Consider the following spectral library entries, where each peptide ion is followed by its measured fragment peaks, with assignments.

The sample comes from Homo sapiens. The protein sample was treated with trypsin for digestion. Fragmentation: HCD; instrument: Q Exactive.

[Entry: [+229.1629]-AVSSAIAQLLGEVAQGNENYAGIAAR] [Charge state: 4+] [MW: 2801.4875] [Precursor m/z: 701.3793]
136.076	6 [Y immonium]
143.118	2 [LG-CO internal]
157.134	2 [AI-CO internal]
158.093	3 [y(1)-NH3]
159.077	2 [SA internal]
166.050	1
171.113	7 [LG internal]
175.119	14 [y(1)]
183.077	4
183.113	2
185.129	3 [AI internal]
187.071	13 [GE internal]
197.129	3
199.181	3 [LL-CO internal]
200.103	22 [AQ internal]
201.123	2 [EV-CO internal]
214.156	3 [QL-CO internal]
226.082	2 [NE-H2O internal]
227.176	2 [LL internal]
229.118	2 [EV internal]
229.130	4 [y(2)-NH3]
230.170	3 [tag ion]
240.135	2
242.150	7 [QL internal]
244.093	3 [NE internal]
246.156	5 [y(2)]
257.124	1 [AQG internal]
258.145	2
268.165	3
269.663	3
272.160	1 [SAI internal]
273.212	2 [a(1)]
278.113	2 [NY internal]
283.104	3 [GNE-H2O internal]
284.087	1
286.140	10 [GEV internal]
299.171	1 [VAQ internal]
300.154	7 [LGE internal]
300.168	2 [y(3)-NH3]
301.115	2 [GNE internal]
301.208	6 [b(1)]
313.187	8 [IAQ internal]
314.187	9
317.194	15 [y(3)]
323.192	7
357.177	5 [GEVA internal]
371.229	2
372.281	2 [a(2)]
379.734	25
399.224	2 [LGEV internal]
400.276	8 [b(2)]
406.172	1 [NYAG internal]
412.147	1
415.253	20
430.277	4 [y(4)]
470.268	2 [y(5)-NH3]
479.283	4
487.300	32
500.210	2
535.824	10
546.346	2 [a(4)]
556.329	11 [b(4)-H2O]
558.336	31 [y(6)]
568.321	2
574.340	20 [b(4)]
617.382	8 [a(5)]
620.877	1
623.303	2 [y(12)-H2O 2+]
627.368	10 [b(5)-H2O]
644.374	4
645.377	100 [b(5)]
689.254	2
721.400	16 [y(7)]
730.466	4 [a(6)]
757.461	2
758.462	53 [b(6)]
818.415	3 [y(8)-NH3]
829.498	28 [b(7)]
835.442	18 [y(8)]
846.525	5
929.563	2 [a(8)]
946.476	3 [y(9)-H2O]
957.558	22 [b(8)]
964.488	8 [y(9)]
1061.502	2 [y(10)-NH3]
1070.644	5 [b(9)]
1078.529	7 [y(10)]
1117.541	2 [y(11)-H2O]
1118.522	5 [y(11)-NH3]
1135.549	25 [y(11)]
1229.557	1
1245.593	2 [y(12)-H2O]
1246.585	6 [y(12)-NH3]
1263.606	7 [y(12)]
1299.609	2
1317.620	2 [y(13)-NH3]
1334.648	10 [y(13)]
1433.716	2 [y(14)]
1619.777	1 [y(16)]
2823.579	2
$$$$
Confidence in the match: firm, 99%

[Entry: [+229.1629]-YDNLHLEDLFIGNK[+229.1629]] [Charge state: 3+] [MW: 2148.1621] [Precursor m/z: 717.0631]
120.081	5 [F immonium]
136.076	2 [Y immonium]
171.113	1 [IG internal]
175.119	4
183.150	5
188.161	2
201.124	2
211.145	2
215.140	3 [LE-CO internal]
223.156	4 [LH-CO internal]
229.168	2
230.171	42 [tag ion]
233.165	4 [LF-CO internal]
240.099	2
243.134	4 [LE internal]
245.077	2 [ED internal]
248.181	9
251.151	6 [LH internal]
257.125	1
261.161	1 [LF internal]
274.188	4
293.185	9
313.244	3
315.168	2
330.271	2
358.161	8 [LED internal]
362.184	2
365.240	2 [a(1)]
376.188	2 [DLF internal]
376.277	20 [y(1)]
393.236	3 [b(1)]
414.216	3
414.733	2
422.730	24
436.226	3
436.728	61 [b(5) 2+]
473.295	3 [y(2)-NH3]
479.273	3
490.320	13 [y(2)]
492.267	9
493.270	15 [b(6) 2+]
494.282	2
495.222	7 [HLED internal]
504.336	2
508.262	19 [b(2)]
516.301	2
530.317	2 [y(3)-NH3]
543.795	3
546.339	3
547.342	61 [y(3)]
557.791	16 [b(7) 2+]
594.309	5 [a(3)]
601.333	3
605.280	1 [b(3)-NH3]
606.301	5 [b(8)-H2O 2+]
607.367	7
608.306	2
614.806	4
615.305	79 [b(8) 2+]
617.421	1
621.304	2
622.305	46 [b(3)]
629.327	7
629.384	3
639.333	2
643.399	2 [y(4)-NH3]
657.850	3
660.426	31 [y(4)]
671.847	6 [b(9) 2+]
673.373	1
685.915	2
687.400	2
706.441	4
707.395	33 [a(4)]
728.396	3
734.387	4
735.390	100 [b(4)]
742.469	2
777.429	1
806.497	1
807.495	19 [y(5)]
834.495	3
844.454	5 [a(5)]
872.447	13 [b(5)]
878.974	2 [y(13) 2+]
917.442	2
920.584	6 [y(6)]
948.575	8
962.556	1
985.528	2 [b(6)]
1005.476	2
1035.606	5 [y(7)]
1090.607	2
1146.640	2 [y(8)-H2O]
1147.629	2 [y(8)-NH3]
1164.652	5 [y(8)]
1229.608	4 [b(8)]
1277.730	2 [y(9)]
$$$$
Confidence in the match: firm, 99%

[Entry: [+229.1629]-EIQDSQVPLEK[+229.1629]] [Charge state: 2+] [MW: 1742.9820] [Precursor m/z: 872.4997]
120.194	2
138.055	16
170.915	3
175.119	8
197.559	3
202.389	3
216.096	3 [SQ internal]
230.170	87 [tag ion]
248.180	6
285.488	3
331.217	7 [a(1)]
359.213	51 [b(1)]
376.275	64 [y(1)]
411.835	4
416.321	4
444.303	7 [a(2)]
472.296	21 [b(2)]
501.217	4
505.317	17 [y(2)]
539.343	4
559.330	6
573.657	5
591.587	4
600.357	7 [b(3)]
715.382	38 [b(4)]
715.455	100 [y(4)]
738.336	4
802.411	7 [b(5)]
814.521	5 [y(5)]
819.443	8
863.486	5 [parent-H2O 2+]
902.478	15 [a(6)]
912.460	4 [b(6)-H2O]
930.470	44 [b(6)]
1029.539	23 [b(7)]
1531.680	5
1587.870	19
$$$$
Confidence in the match: firm, 99%

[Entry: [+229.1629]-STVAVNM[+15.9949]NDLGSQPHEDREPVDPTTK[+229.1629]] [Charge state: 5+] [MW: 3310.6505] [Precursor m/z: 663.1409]
143.082	5
171.076	15
171.113	8
181.061	7
185.092	4
198.087	19
199.108	4
207.124	6
230.170	20 [tag ion]
235.119	10
272.124	6
281.112	4
300.119	18
309.107	4
312.154	5 [PVD internal]
317.202	5 [b(1)]
320.205	4
338.215	13 [y(4) 2+]
366.128	4
372.178	12
376.275	25 [y(1)]
415.145	7
416.235	4
418.250	17 [b(2)]
442.261	7
442.755	37
451.268	57
468.754	4
472.166	7
477.272	5
477.323	53 [y(2)]
477.767	3
489.323	6 [a(3)]
489.717	9
499.307	3 [b(3)-H2O]
515.211	3
517.318	36 [b(3)]
521.299	4
530.276	6
538.243	18
543.204	6
548.778	15
557.290	23
559.304	5
560.361	7 [y(3)-H2O]
578.371	27 [y(3)]
583.970	5 [y(13) 3+]
587.299	44
587.351	3
588.356	84 [b(4)]
597.301	5
633.830	4
636.362	3 [y(9) 2+]
640.062	4
642.345	3
643.780	6
644.324	4
647.333	7
657.415	6 [y(4)-H2O]
659.429	5 [a(5)]
672.388	33
674.297	6
675.423	100 [y(4)]
677.354	4
679.351	23
687.423	28 [b(5)]
693.875	5 [y(10) 2+]
700.383	44
704.448	5
712.324	8
730.840	6
743.350	18
744.353	22
758.397	12 [y(11) 2+]
790.449	7 [y(5)]
801.468	14 [b(6)]
807.411	8
818.493	7
826.926	6 [y(12) 2+]
841.368	16
852.747	3
858.415	4
861.388	4
872.406	5
875.451	18 [y(13) 2+]
884.504	3 [b(7)-CH4SO]
901.529	4
922.440	6
923.441	7
932.458	4 [y(23) 3+]
978.419	7
986.437	4
986.576	3 [y(7)]
987.435	5
999.506	4
1075.480	36
1222.552	5
1286.555	3
1347.594	5
2864.773	5
$$$$
Confidence in the match: good, 90%